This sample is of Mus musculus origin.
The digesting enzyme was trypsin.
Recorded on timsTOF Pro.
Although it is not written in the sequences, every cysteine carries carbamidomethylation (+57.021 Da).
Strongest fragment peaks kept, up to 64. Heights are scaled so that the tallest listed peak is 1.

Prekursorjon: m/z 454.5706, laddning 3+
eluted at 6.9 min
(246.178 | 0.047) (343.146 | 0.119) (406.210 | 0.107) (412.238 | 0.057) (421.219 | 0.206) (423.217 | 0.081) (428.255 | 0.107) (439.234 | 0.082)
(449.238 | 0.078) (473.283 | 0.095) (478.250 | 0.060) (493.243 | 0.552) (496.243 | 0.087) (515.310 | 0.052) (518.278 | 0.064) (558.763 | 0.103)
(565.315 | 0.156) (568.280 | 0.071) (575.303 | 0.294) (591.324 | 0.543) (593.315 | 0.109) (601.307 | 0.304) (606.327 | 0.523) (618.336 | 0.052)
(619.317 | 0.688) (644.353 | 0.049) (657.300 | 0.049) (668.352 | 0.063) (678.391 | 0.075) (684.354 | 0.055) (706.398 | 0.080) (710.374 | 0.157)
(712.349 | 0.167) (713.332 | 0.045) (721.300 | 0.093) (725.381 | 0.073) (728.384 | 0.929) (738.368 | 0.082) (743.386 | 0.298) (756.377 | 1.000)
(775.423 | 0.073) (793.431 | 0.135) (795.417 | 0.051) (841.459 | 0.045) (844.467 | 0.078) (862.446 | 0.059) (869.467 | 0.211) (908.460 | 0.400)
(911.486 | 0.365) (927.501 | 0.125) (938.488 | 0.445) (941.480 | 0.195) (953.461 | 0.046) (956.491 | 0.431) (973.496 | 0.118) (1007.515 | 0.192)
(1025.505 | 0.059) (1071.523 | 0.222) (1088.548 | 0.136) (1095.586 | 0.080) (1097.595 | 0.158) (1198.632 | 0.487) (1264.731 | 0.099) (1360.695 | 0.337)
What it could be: {"YTRPTHLSCVK": "99%"}
Modifications: only the fixed ones
Share of listed intensity explained: 60%
Cleavages seen: 9 of 10
Protein match: Microtubule-associated protein 2 (Map2, P20357)
Organism: Mus musculus
Precursor neutral mass: 1360.690 Da
Order taken from the database: V10-K11
Peak annotations:
mz,ion
246.178,y(2)
406.210,y(3)
493.243,y(4)
606.327,y(5)
743.386,y(6)
941.480,y(8)
1097.595,y(9)
1198.632,y(10)
421.219,b(3)
518.278,b(4)
619.317,b(5)
756.377,b(6)
869.467,b(7)
956.491,b(8)
558.763,b(9)²⁺
725.381,y(6)-H2O
601.307,b(5)-H2O
738.368,b(6)-H2O
938.488,b(8)-H2O
591.324,a(5)
728.384,a(6)